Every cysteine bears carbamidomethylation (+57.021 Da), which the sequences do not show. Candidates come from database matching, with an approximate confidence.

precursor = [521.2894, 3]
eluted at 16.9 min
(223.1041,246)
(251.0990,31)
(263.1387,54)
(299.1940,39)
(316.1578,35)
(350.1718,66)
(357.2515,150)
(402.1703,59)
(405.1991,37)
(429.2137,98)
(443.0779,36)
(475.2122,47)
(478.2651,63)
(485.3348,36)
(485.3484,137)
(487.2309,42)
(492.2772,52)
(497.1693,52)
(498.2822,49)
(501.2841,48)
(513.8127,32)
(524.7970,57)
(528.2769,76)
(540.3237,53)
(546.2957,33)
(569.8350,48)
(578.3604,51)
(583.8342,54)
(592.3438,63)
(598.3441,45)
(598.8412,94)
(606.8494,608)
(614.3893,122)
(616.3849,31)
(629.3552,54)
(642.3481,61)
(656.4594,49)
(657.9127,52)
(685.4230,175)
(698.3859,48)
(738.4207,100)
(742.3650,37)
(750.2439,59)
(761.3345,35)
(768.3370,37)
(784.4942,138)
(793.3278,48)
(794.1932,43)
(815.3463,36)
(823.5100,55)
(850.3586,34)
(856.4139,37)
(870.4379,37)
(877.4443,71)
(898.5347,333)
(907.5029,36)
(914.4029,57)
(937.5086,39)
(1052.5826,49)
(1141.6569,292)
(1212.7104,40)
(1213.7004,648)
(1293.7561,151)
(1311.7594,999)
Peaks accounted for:
m/z 1311.7594: y12
m/z 606.8494: y11^2
m/z 898.5347: y8
m/z 1141.6569: y10
m/z 223.1041: a2
m/z 685.4230: y6
m/z 1293.7561: y12-18
m/z 357.2515: y3
m/z 784.4942: y7
m/z 485.3484: y4
m/z 614.3893: y5
m/z 877.4443: b8
m/z 350.1718: b3
m/z 263.1387: YV internal
m/z 492.2772: y13^3
m/z 598.3441: y11-17^2
m/z 1212.7104: y11
m/z 761.3345: b7-17
m/z 513.8127: y9^2
m/z 251.0990: b2
Possible peptides:
* SYVADKNVAEKPIK, secure
Formula: C70H116N18O22; Theoretical neutral mass: 1560.8512 Da; Explained intensity: 57%; Backbone bonds with an ion: 11 of 13; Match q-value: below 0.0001; Residues the ladder does not order: P12-K14

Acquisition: Source species: Flavobacterium johnsoniae. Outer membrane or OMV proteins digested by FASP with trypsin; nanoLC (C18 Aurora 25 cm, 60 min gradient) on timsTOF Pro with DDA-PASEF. Recorded for this sample: medium: CYE medium. Cleavage enzyme: trypsin. Acquisition instrument: timsTOF Pro.